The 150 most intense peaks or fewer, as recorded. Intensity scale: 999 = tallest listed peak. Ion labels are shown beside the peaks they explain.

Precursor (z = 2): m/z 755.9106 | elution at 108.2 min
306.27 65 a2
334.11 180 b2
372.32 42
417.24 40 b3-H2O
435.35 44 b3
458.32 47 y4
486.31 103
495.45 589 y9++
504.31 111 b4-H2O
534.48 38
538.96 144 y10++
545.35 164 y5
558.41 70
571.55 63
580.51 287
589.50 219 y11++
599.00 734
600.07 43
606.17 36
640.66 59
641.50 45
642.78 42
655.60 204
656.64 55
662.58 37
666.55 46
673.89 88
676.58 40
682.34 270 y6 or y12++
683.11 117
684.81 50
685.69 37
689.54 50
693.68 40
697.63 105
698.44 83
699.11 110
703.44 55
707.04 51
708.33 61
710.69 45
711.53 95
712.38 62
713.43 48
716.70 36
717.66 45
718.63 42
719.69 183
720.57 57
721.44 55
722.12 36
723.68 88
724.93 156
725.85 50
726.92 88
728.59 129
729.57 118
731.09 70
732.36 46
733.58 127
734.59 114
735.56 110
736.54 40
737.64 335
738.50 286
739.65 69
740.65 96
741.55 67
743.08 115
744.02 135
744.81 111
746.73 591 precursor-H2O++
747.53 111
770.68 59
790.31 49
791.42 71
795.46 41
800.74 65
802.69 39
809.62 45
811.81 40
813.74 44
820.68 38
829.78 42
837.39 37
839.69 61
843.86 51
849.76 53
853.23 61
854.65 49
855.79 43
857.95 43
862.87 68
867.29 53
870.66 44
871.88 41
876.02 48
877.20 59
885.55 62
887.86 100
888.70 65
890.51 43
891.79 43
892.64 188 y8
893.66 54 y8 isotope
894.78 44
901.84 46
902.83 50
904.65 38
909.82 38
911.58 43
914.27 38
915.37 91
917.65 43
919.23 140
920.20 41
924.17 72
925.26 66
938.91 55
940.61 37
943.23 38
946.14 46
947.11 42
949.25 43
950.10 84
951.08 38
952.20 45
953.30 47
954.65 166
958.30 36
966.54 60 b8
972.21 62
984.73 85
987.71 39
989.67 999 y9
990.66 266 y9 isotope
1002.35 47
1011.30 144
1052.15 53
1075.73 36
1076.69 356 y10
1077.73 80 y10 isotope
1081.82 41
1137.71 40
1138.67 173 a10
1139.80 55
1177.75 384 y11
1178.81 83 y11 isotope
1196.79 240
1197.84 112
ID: FWTSPPLHSLGLR [secure, 99%]
Modified residues: none
Formula: C72H107N19O17
Precursor mass error: -1.7 ppm
Intensity explained: 34%
Bonds covered: 6 of 12
Organism: Homo sapiens
Residues the ladder does not order: F1-W2, P6-H8, L10-R13

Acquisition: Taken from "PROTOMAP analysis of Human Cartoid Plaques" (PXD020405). Species: Homo sapiens. Experimental condition: material: carotid atherosclerotic plaque tissue; clinical group: carotid atherosclerosis; method: SDS-PAGE in-gel tryptic digest, label-free LC-MS/MS; fraction: gel band 1. Proteolysis was carried out with trypsin. Fragmentation: CID. Fragments were measured at unit resolution, so match them within 0.5 m/z.